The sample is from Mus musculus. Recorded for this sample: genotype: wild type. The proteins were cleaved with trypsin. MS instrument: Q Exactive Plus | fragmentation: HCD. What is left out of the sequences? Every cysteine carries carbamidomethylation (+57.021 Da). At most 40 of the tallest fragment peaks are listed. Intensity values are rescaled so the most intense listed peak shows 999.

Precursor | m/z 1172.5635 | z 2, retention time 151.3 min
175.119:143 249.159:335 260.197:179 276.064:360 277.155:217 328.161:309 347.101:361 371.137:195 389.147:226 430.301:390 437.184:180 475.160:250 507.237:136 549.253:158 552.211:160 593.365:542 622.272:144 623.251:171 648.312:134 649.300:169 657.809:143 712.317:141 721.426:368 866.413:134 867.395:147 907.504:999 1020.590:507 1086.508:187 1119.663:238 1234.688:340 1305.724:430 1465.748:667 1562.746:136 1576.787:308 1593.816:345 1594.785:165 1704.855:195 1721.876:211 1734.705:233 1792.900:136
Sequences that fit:
* YLCDAQQCADVIWQYGLLK, 0.99
Mods: only the fixed ones | Elemental formula: C105H158N26O31S2 | Theoretical neutral mass: 2343.1028 Da | Intensity explained: 80% | Backbone bonds with an ion: 15 of 18 | Taxon: Mus musculus | Neutral mass: 2343.112 Da
Labelled peaks:
ion	m/z
y2	260.197
y4	430.301
y5	593.365
y6	721.426
y7	907.504
y8	1020.590
y9	1119.663
y10	1234.688
y11	1305.724
y12	1465.748
y13	1593.816
y14	1721.876
y15	1792.900
b2	277.155
b3	437.184
b4	552.211
b5	623.251
y13-NH3	1576.787
y14-NH3	1704.855
b14-NH3	1734.705
a2	249.159
internal CD	276.064
internal AQQ	328.161
internal CDA	347.101
internal LCD	389.147
internal CDAQ	475.160